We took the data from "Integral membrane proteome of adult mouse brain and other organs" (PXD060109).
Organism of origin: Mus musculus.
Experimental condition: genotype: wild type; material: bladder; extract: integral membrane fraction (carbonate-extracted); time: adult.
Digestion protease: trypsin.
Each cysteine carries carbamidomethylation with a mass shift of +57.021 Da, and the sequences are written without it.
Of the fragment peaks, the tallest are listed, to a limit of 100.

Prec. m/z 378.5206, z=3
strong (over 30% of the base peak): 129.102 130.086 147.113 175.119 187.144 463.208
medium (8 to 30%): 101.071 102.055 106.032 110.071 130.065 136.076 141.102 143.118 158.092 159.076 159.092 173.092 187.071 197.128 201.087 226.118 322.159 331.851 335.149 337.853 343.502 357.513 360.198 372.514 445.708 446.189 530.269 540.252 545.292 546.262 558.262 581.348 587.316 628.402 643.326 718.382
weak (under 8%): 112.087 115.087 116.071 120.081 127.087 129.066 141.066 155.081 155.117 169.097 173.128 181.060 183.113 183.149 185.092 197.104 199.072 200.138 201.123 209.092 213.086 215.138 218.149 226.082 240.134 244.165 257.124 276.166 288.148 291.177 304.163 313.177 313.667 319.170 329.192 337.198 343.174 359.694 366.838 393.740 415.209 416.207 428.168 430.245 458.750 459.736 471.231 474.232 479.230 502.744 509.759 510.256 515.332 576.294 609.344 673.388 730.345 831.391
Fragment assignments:
ion	m/z
y3	463.208
y1	175.119
b5	558.262
imm E	102.055
y2	335.149
parent-H2O^3	372.514
imm Q	101.071
b5-H2O	540.252
a5	530.269
y1-NH3	158.092
b4	471.231
b3	343.174
y4	576.294
imm R-NH3	112.087
b2-NH3	197.104
ID: GREQSLQCR
Conf.: very high
Elemental formula: C43H76N18O16S
Theoretical neutral mass: 1132.5407 Da
Mass error: -0.7 ppm
Intensity explained: 21%
Cleavages seen: 6 of 8
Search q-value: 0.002
Protein match: Urokinase plasminogen activator surface receptor (Plaur, P35456)
Observed mass: 1132.540 Da
Residues whose order the peaks leave open: G1-E3